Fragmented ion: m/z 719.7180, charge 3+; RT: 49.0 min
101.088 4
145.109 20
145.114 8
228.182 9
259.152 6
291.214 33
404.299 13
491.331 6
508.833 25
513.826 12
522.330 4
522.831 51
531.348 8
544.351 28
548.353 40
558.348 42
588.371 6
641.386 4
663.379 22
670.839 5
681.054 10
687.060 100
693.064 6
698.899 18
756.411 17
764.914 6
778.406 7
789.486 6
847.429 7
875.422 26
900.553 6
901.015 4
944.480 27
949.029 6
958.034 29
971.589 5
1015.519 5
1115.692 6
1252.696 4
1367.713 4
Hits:
1) (+144.10)-NK(+144.10)GPSK(+144.10)APS(+79.97)DDGSLK(+144.10) | 99%
Modifications: an iTRAQ 4-plex tag on the N-terminus, an iTRAQ 4-plex tag on K2, an iTRAQ 4-plex tag on K6, phosphorylation on S9 and an iTRAQ 4-plex tag on K15
Calculated monoisotopic mass: 2156.1326 Da
Precursor error: -0.2 ppm
Explained intensity: 71%
Backbone bonds with an ion: 11 of 14
Source protein: Unconventional myosin-XVIIIa (Myo18a, Q9JMH9)
Taxon: Mus musculus
Precursor neutral mass: 2156.132 Da
Assignments: 291.214 is y1; 404.299 is y2; 491.331 is y3; 548.353 is y4; 663.379 is y5; 778.406 is y6; 259.152 is b1; 531.348 is b2; 588.371 is b3; 522.831 is b6^2; 1115.692 is b7; 558.348 is b7^2; 847.429 is y7-H3PO4; 944.480 is y8-H3PO4; 1015.519 is y9-H3PO4; 764.914 is y13-H3PO4^2; 901.015 is y14-H3PO4^2; 513.826 is b6-H2O^2; 641.386 is b9-H3PO4^2; 698.899 is b10-H3PO4^2; 756.411 is b11-H3PO4^2; 687.060 is precursor-H3PO4^3; 145.109 is intact tag

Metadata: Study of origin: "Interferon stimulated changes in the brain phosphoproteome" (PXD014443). Organism(s): Mus musculus. The sample: material: primary astrocytes; extract: singly phosphorylated peptides; fraction: 2. Digestion was done with trypsin. Instrument: Q Exactive.